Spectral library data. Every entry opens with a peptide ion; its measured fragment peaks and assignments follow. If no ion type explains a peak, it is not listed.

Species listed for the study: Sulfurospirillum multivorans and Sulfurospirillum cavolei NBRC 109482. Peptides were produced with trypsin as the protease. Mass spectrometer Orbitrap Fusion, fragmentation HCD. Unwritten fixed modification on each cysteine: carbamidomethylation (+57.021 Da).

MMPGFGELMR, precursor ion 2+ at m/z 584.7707
120.081 4 imm. F
127.087 6 PG-CO internal
155.082 27 PG internal
175.119 9 y1
177.102 1 GF-CO internal
205.097 1 GF internal
235.094 37 a2
263.088 10 b2
289.133 1 y2-NH3
300.156 1 GEL internal
302.150 7 PGF internal
306.160 3 y2
359.172 2 PGFG internal
376.692 1 y6 2+
419.244 9 y3
444.724 2 y8-H2O 2+
453.729 92 y8 2+
488.215 4 PGFGE internal
519.250 2 y9 2+
548.287 5 y4
601.299 2 PGFGEL internal
605.309 32 y5
752.377 32 y6
792.370 1 y7-NH3
809.399 71 y7
888.442 1 y8-H2O
889.425 3 y8-NH3
906.452 100 y8
1037.493 3 y9
Posterior probability: 0.99

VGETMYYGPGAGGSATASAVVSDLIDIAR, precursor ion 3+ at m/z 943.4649
129.102 7 a2
136.076 14 imm. Y
173.092 5 AT internal
175.119 18 y1
246.156 18 y2
258.145 7 a3
286.140 7 b3
288.119 5 GET internal
359.240 27 y3
387.187 6 b4
427.194 5 PGAGGS internal
474.267 30 y4
500.217 7 b5-H2O
518.228 17 b5
587.352 21 y5
663.282 9 b6-H2O
681.292 19 b6
700.436 30 y6
815.464 38 y7
826.345 11 b7-H2O
844.356 25 b7
901.377 9 b8
902.495 96 y8
956.002 4 y21-NH3 2+
993.018 5 y22 2+
1001.564 100 y9
1100.632 52 y10
1126.488 12 b11
1171.669 18 y11
1258.702 28 y12
1329.739 9 y13
1398.602 5 b15
1399.604 6 b15 isotope
Posterior probability: 0.99

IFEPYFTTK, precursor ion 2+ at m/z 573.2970
120.081 13 imm. F
129.102 46 y1-H2O
130.086 12 y1-NH3
136.076 41 imm. Y
147.113 20 y1
233.129 5 PY-CO internal
233.165 100 a2
248.160 7 y2
249.124 11 FT internal
261.123 11 PY internal
261.160 45 b2
277.118 14 FE internal
349.208 20 y3
378.700 8 y6 2+
408.192 7 PYF internal
496.277 23 y4
509.240 8 PYFT internal
659.339 16 y5
738.384 6 y6-H2O
756.394 97 y6
867.426 34 y7-H2O
885.437 34 y7
1032.505 25 y8
Posterior probability: 0.99

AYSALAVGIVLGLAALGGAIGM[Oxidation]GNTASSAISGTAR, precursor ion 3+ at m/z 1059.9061
136.076 34 imm. Y
175.119 17 y1
235.108 13 b2
246.156 14 y2
270.181 18 VGI internal
299.171 15 ALGG internal
304.129 18 b3-H2O
343.197 13 SALA internal
355.234 12 ALAV internal
375.167 20 b4-H2O
404.225 40 y4
491.257 85 y5
506.261 25 b5
577.299 35 b6
604.343 25 y6
675.380 19 y7
676.366 46 b7
733.387 15 b8
762.411 24 y8
846.474 50 b9
849.445 58 y9
920.480 48 y10
945.541 34 b10
1021.528 29 y11
1115.643 12 b12
1135.572 22 y12
1192.591 100 y13
Posterior probability: 0.99

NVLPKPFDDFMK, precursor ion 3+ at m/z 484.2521
129.102 74 y1-H2O
130.086 8 y1-NH3
147.113 13 y1
183.149 7 LP-CO internal
186.124 79 a2
211.144 6 LP internal
214.119 22 b2
217.134 3 PF-CO internal
226.155 49 PK internal
245.129 2 PF internal
268.166 2 b5-NH3 2+
278.153 6 y2
327.203 3 b3
339.239 5 LPK internal
360.156 6 PFD internal
375.520 2 y9 3+
378.130 3 FDD internal
425.222 9 y3
450.203 9 y7 2+
475.183 9 PFDD internal
505.736 2 y8-NH3 2+
514.250 9 y8 2+
540.250 8 y4
562.777 16 y9 2+
619.319 9 y10 2+
622.252 7 PFDDF internal
655.277 7 y5
700.331 2 PKPFDD internal
753.293 4 PFDDFM internal
802.346 6 y6
881.388 4 y7-H2O
899.398 100 y7
1027.493 8 y8
1124.546 4 y9
Posterior probability: 0.99